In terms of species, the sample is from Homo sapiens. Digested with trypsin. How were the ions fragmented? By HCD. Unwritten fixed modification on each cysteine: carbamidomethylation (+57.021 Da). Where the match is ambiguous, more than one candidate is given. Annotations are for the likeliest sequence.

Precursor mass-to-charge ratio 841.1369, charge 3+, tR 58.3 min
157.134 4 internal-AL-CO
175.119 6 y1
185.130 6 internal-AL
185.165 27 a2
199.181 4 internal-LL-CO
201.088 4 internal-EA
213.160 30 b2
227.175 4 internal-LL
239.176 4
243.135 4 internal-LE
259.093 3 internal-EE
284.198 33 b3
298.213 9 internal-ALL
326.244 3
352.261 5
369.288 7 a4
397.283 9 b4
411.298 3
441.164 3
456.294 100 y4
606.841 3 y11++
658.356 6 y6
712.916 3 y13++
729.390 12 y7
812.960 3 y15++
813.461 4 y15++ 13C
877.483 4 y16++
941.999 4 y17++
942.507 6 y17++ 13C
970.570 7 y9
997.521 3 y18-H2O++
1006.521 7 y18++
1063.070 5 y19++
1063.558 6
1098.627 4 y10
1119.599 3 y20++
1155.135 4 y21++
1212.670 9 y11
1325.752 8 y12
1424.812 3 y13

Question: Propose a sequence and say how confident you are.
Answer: LVALLEEEAEVINQKLASDPALR (very strong)

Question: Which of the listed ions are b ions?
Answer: b2, b3 and b4.

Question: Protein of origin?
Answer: Bcl-2-like protein 12 (BCL2L12, Q9HB09), residues 129 to 151.

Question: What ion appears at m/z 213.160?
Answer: m/z 213.160 is due to b2, that is, the first 2 residues (LV), charge 1+.